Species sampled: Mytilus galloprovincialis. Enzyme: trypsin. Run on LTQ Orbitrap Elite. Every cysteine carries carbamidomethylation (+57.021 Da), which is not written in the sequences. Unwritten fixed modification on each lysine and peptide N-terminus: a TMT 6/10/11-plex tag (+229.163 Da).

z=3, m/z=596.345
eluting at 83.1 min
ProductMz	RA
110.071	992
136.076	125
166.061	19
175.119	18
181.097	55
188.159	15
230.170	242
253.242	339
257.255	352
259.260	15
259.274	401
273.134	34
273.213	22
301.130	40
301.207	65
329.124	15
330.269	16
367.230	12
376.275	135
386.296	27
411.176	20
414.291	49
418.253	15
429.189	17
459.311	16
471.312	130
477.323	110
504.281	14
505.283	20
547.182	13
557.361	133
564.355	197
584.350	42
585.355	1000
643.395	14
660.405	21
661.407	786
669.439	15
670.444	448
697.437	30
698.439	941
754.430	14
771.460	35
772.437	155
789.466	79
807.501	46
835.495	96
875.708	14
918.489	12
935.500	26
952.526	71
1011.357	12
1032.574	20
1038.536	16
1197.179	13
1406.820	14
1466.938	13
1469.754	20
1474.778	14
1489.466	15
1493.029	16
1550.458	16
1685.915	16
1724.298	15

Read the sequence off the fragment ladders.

The precursor ion (m/z 596.345, charge 3+) has a neutral mass of 1786.013 Da.

y fragments, read from the C-terminus, starting with one water and one proton (19.018):
y1 376.275: +357.257 = K(+229.16)
y2 477.323: +101.048 = T
y3 564.355: +87.032 = S
y4 661.407: +97.052 = P
y5 789.466: +128.059 = Q
y6 952.526: +163.060 = Y
Beyond the last y ion, up to the whole peptide (MH+): 834.49 = a gap, left open

For the b series, read from the N-terminus and start from a proton (1.007):
b1 301.207: +300.200 = A with the terminal +229.16
b2 414.291: +113.084 = L/I
b3 471.312: +57.021 = G
b4 585.355: +114.043 = N
b5 698.439: +113.084 = L/I
b6 835.495: +137.056 = H

The matched sequence, AIGNIHYQPSTK, has a theoretical mass of 1786.014 Da. The masses do not tell L from I, so that choice is not read from the ladders.

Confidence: confident
Ion assignments: 110.071 [immonium H], 136.076 [immonium Y], 230.170 [whole tag], 273.134 [int HY-CO], 273.213 [a1], 301.130 [int HY], 301.207 [b1], 376.275 [y1], 386.296 [a2], 414.291 [b2], 418.253 [b6 2+], 429.189 [int HYQ], 459.311 [y2-H2O], 471.312 [b3], 477.323 [y2], 557.361 [a4], 564.355 [y3], 585.355 [b4], 643.395 [y4-H2O], 661.407 [y4], 670.444 [a5], 698.439 [b5], 771.460 [y5-H2O], 772.437 [y5-NH3], 789.466 [y5], 807.501 [a6], 835.495 [b6], 935.500 [y6-NH3], 952.526 [y6]